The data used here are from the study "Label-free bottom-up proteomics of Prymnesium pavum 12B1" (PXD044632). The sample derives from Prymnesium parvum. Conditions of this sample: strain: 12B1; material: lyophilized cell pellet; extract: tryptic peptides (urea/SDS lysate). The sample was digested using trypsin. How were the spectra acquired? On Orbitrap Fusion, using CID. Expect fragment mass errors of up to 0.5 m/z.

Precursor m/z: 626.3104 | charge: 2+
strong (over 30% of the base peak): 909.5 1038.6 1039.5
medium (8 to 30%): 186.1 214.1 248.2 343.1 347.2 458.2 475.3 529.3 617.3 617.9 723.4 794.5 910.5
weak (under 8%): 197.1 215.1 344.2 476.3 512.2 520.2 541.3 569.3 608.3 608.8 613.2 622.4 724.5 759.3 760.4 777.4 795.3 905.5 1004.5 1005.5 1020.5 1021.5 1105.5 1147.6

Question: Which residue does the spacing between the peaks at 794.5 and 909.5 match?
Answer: With a residue mass of 115.0, aspartate (D) matches the gap of 115.0.

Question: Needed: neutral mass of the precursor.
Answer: 1250.606 Da; that is (m/z − 1.00728) times 2.

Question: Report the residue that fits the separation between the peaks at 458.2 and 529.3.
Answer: The spacing comes out at 71.1. That corresponds to alanine (A), residue mass 71.0.

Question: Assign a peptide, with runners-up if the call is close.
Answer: NVEDATFQVTK
Match confidence: 0.99

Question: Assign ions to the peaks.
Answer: {"a2": 186.1, "b2-NH3": 197.1, "b2": 214.1, "y2": 248.2, "b3": 343.1, "y3": 347.2, "b4": 458.2, "y4": 475.3, "y4 13C": 476.3, "b5-NH3": 512.2, "b5": 529.3, "y10++": 569.3, "b6-NH3": 613.2, "precursor-H2O++": 617.3, "y5": 622.4, "y6": 723.4, "y6 13C": 724.5, "b7-H2O": 759.3, "b7": 777.4, "y7": 794.5, "y7 13C": 795.3, "b8": 905.5, "y8": 909.5, "y8 13C": 910.5, "b9": 1004.5, "b9 13C": 1005.5, "y9-H2O": 1020.5, "y9": 1038.6, "y9 13C": 1039.5, "b10": 1105.5}

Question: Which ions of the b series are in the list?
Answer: b2, b3, b4, b5, b7, b8, b9 and b10.

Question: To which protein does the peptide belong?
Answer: PPM-type phosphatase domain-containing protein (AB1Y20_010410, A0AB34IS29), residues 325 to 335.